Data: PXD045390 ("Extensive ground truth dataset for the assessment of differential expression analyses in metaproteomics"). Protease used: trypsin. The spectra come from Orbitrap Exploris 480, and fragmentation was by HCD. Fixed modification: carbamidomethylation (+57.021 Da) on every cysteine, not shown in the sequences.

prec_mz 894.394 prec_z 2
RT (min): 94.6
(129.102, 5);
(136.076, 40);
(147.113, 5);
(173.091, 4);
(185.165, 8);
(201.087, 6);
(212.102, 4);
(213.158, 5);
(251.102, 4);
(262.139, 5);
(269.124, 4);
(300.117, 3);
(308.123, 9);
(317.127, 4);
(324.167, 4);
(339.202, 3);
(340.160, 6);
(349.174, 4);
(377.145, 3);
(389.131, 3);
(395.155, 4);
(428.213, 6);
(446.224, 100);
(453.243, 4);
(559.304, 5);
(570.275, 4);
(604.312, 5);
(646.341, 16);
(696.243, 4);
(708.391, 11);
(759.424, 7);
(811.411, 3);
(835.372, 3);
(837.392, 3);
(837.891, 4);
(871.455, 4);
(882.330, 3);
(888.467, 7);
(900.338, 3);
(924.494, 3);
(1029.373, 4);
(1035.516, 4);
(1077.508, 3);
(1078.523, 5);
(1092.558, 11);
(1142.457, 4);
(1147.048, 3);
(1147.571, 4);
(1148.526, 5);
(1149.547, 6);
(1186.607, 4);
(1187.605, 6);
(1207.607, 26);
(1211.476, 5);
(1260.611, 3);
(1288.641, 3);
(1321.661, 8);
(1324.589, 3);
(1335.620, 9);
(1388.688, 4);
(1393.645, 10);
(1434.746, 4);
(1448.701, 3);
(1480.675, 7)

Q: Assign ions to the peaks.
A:
y1	147.113
y2	262.139
y3	349.174
y4	446.224
y5	559.304
y6	646.341
y7	759.424
y8	888.467
y10	1092.558
y13	1393.645
y14	1480.675
b3	308.123
b4	395.155
b7	696.243
b9	900.338
b10	1029.373
b11	1142.457
y1-H2O	129.102
y4-H2O	428.213
b4-H2O	377.145
b9-H2O	882.330
b12-H2O	1211.476
internal YS	251.102
internal PSD	300.117
internal SGED	389.131
immonium Y	136.076

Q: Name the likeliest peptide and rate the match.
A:
1. SGYSGEDGFEISIPSDK - probable, 90%

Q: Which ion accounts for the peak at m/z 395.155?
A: m/z 395.155 is identified as b4, representing the first 4 residues (SGYS), charge 1+.

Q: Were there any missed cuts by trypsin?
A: Missed cleavages: none.

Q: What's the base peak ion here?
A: Ion y4 is the peak at m/z 446.224: the last 4 residues (PSDK), charge 1+.

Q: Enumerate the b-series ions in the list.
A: b3, b4, b7, b9, b10 and b11.